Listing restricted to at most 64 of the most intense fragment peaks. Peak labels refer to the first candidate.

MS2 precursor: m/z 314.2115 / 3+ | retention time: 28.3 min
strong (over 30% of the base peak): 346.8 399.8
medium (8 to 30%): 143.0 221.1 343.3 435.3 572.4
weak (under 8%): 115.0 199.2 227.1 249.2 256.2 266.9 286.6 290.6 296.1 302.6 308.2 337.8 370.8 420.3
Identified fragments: 572.4 y5, 286.6 y5++, 343.3 y6++ +L, 399.8 y7++ +I, 435.3 y8++ +A, 143.0 b2 +AA, 256.2 b3 +I, 115.0 a2
Call: AAILPLSKK (secure)
Theoretical neutral mass: 939.6117 Da | Explained intensity: 68% | Bonds covered: 4 of 8 | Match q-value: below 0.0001 | Stretches of unproven order: P5-K9

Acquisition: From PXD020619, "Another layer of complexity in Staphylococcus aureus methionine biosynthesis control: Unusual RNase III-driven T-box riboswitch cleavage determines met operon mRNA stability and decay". Biological source: Staphylococcus aureus subsp. aureus str. Newman. Sample conditions: strain: Newman; material: cells; medium: chemically defined medium without methionine; treatment: methionine addition after methionine deprivation; dose: 10 mM methionine; time: 240 min after methionine addition; method: Orbitrap Elite, label-free. Digestion: trypsin. Peptides were fragmented with CID. Expect fragment mass errors of up to 0.5 m/z.